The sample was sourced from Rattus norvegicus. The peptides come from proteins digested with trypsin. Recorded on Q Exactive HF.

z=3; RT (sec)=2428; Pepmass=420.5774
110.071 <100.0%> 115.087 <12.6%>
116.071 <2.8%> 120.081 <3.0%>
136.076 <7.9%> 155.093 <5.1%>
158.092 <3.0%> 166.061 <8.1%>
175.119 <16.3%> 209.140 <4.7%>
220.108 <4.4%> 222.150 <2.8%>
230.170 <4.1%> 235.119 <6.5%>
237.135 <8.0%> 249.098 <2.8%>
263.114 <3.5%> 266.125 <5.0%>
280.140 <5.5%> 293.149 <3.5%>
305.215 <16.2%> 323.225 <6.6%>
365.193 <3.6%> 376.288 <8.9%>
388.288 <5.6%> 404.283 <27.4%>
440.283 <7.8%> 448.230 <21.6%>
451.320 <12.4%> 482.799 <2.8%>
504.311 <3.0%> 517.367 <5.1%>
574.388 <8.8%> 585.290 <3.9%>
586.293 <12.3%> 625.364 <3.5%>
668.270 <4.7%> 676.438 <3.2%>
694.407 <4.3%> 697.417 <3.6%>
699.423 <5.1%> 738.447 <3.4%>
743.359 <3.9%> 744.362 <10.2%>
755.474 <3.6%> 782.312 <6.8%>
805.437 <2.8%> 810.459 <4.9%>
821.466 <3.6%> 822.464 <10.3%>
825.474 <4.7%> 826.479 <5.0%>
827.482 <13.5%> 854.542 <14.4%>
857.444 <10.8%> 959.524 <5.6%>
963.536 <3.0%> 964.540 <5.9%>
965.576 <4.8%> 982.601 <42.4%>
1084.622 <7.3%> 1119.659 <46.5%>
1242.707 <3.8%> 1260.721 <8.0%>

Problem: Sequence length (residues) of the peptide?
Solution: 8 residues.

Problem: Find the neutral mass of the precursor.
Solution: Using (m/z − 1.00728) × 3, the mass is 1258.710 Da.

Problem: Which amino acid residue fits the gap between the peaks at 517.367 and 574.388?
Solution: Peak-to-peak difference 57.021; matches glycine (G), residue mass 57.021.

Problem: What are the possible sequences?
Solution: (+304.21)-VIGTHSWR (very strong)

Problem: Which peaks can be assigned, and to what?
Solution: 175.119 y(1) +R, 448.230 y(3) +SW, 585.290 y(4) +H, 293.149 y(4) 2+, 743.359 y(6) +GT, 404.283 b(1) +(+304.21)-V, 517.367 b(2) +I, 574.388 b(3) +G, 158.092 y(1)-NH3, 376.288 a(1), 110.071 imm. H, 305.215 tag ion

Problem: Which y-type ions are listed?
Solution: y1, y3, y4 and y6.

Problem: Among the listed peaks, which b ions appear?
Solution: b1, b2 and b3.

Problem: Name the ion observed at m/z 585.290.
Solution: The peak at m/z 585.290 belongs to y(4), i.e. the last 4 residues (HSWR), charge 1+.